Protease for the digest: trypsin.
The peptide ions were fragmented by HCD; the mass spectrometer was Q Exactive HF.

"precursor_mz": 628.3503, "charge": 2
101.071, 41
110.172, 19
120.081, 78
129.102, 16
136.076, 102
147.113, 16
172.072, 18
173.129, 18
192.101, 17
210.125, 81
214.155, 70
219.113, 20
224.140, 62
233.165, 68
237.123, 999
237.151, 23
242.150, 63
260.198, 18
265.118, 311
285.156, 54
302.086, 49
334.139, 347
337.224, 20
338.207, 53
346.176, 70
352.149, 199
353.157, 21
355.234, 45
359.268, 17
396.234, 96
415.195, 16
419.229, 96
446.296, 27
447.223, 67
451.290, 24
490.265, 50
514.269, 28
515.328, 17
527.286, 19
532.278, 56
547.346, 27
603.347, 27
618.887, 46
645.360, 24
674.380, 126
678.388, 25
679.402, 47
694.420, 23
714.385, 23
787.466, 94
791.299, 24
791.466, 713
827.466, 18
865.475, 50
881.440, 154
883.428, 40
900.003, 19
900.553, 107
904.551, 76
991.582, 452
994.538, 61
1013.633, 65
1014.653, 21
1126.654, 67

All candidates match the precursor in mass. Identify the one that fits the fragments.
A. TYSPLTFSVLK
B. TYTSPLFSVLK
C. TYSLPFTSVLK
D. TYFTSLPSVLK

C fits best.

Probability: 0.99
Peak labels: a2 = 237.12 | y7 = 791.47 | y9 = 991.58 | b3-18 = 334.14 | b2 = 265.12 | b3 = 352.15 | immonium Y = 136.08 | y7^2 = 396.23 | immonium F = 120.08 | y8 = 904.55 | int PFT = 346.18 | b4-18 = 447.22 | int PFTSV = 532.28 | y4 = 446.30 | y5 = 547.35 | int PFTSVL = 645.36 | y6 = 694.42 | y2 = 260.20 | y3 = 359.27 | y1-18 = 129.10 | y1 = 147.11